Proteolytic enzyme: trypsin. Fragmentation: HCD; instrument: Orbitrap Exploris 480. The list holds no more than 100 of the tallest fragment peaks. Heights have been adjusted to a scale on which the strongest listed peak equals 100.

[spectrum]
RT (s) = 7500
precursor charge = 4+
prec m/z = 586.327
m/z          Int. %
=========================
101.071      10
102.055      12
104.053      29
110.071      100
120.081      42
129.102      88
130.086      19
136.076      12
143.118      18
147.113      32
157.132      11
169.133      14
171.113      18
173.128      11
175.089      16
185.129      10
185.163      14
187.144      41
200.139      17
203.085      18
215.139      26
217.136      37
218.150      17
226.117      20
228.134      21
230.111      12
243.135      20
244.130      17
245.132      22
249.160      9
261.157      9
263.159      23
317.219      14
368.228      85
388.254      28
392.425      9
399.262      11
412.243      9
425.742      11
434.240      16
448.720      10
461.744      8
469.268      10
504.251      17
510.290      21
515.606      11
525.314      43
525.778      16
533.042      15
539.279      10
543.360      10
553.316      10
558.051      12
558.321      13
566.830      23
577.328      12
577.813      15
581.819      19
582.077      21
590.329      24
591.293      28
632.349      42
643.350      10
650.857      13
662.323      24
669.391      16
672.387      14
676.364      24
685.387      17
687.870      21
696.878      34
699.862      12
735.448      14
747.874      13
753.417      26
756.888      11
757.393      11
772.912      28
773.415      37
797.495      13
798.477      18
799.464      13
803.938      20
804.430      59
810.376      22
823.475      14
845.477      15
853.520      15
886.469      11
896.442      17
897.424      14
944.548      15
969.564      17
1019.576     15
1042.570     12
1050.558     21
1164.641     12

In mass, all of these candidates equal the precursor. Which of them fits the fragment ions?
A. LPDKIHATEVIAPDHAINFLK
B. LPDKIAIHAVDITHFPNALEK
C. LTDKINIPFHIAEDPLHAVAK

(C)
Match counts for b and y ions: 3 for A, 2 for B and 22 for C.

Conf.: 99%
Marked peaks: 102.06 -> imm(E), 110.07 -> imm(H), 120.08 -> imm(F), 129.10 -> y1-H2O, 130.09 -> y1-NH3, 147.11 -> y1, 187.14 -> a2, 200.14 -> y2-H2O, 215.14 -> b2, 218.15 -> y2, 263.16 -> y5++, 317.22 -> y3, 368.23 -> y7++, 388.25 -> y4, 425.74 -> y8++, 434.24 -> y12+++, 515.61 -> y14+++, 525.31 -> y5, 525.78 -> y10++, 553.32 -> y15+++, 581.82 -> prec-H2O++++, 582.08 -> prec-NH3++++, 590.33 -> b10++, 650.86 -> y12++, 685.39 -> b6, 735.45 -> y7, 772.91 -> y14++, 773.42 -> y14++ iso1, 798.48 -> b7, 804.43 -> b14++, 886.47 -> y16++, 1050.56 -> y10